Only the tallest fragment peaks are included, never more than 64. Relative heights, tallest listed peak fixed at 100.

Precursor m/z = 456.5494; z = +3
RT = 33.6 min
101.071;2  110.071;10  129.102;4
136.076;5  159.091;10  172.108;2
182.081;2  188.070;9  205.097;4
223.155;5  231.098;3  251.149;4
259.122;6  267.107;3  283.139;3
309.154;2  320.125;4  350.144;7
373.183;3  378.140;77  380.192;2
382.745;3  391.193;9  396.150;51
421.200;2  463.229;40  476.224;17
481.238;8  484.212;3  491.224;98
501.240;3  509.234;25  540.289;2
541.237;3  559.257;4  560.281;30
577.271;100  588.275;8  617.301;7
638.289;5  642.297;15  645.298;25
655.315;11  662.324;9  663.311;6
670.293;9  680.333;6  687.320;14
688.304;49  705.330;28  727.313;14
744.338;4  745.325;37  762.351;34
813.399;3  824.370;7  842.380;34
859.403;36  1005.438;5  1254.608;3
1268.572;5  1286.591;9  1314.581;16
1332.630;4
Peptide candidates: {"EEHIPGQTRDW": "very strong"}
Elemental formula: C59H86N18O20
Calculated monoisotopic mass: 1366.6266 Da
Precursor error: -0.2 ppm
Bonds covered: 8 of 10
Protein match: Clustered mitochondria protein homolog (CLUH, O75153)
Location: 347-357
Observed mass: 1366.626 Da
Explained peaks:
101.071;2 [imm(Q)]  110.071;10 [imm(H)]  129.102;4 [unassigned]
136.076;5 [unassigned]  159.091;10 [imm(W)]  172.108;2 [unassigned]
182.081;2 [unassigned]  188.070;9 [unassigned]  205.097;4 [y1]
223.155;5 [internal-HI-CO]  231.098;3 [a2]  251.149;4 [internal-HI]
259.122;6 [unassigned]  267.107;3 [internal-EH]  283.139;3 [internal-PGQ]
309.154;2 [unassigned]  320.125;4 [y2]  350.144;7 [unassigned]
373.183;3 [internal-TRD]  378.140;77 [b3-H2O]  380.192;2 [internal-EHI]
382.745;3 [unassigned]  391.193;9 [unassigned]  396.150;51 [b3]
421.200;2 [y7-H2O(2+)]  463.229;40 [unassigned]  476.224;17 [y3]
481.238;8 [a4]  484.212;3 [unassigned]  491.224;98 [b4-H2O]
501.240;3 [internal-QTRD]  509.234;25 [b4]  540.289;2 [internal-PGQTR]
541.237;3 [unassigned]  559.257;4 [y4-H2O]  560.281;30 [unassigned]
577.271;100 [y4]  588.275;8 [b5-H2O]  617.301;7 [unassigned]
638.289;5 [unassigned]  642.297;15 [unassigned]  645.298;25 [b6-H2O]
655.315;11 [internal-PGQTRD]  662.324;9 [unassigned]  663.311;6 [b6]
670.293;9 [unassigned]  680.333;6 [unassigned]  687.320;14 [y5-H2O]
688.304;49 [y5-NH3]  705.330;28 [y5]  727.313;14 [unassigned]
744.338;4 [y6-H2O]  745.325;37 [y6-NH3]  762.351;34 [y6]
813.399;3 [unassigned]  824.370;7 [unassigned]  842.380;34 [y7-NH3]
859.403;36 [y7]  1005.438;5 [unassigned]  1254.608;3 [unassigned]
1268.572;5 [unassigned]  1286.591;9 [unassigned]  1314.581;16 [unassigned]
1332.630;4 [unassigned]

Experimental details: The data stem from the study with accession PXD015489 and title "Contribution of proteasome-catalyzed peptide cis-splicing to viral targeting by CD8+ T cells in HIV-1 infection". Origin (species): Homo sapiens. Experimental condition: strain: C8166; material: T cell line cells; treatment: HIV-1 IIIB infection; extract: HLA class I-bound peptides (W6/32 immunoprecipitation). The workflow contained no protease digestion step. The mass spectrometer was Orbitrap Fusion Lumos.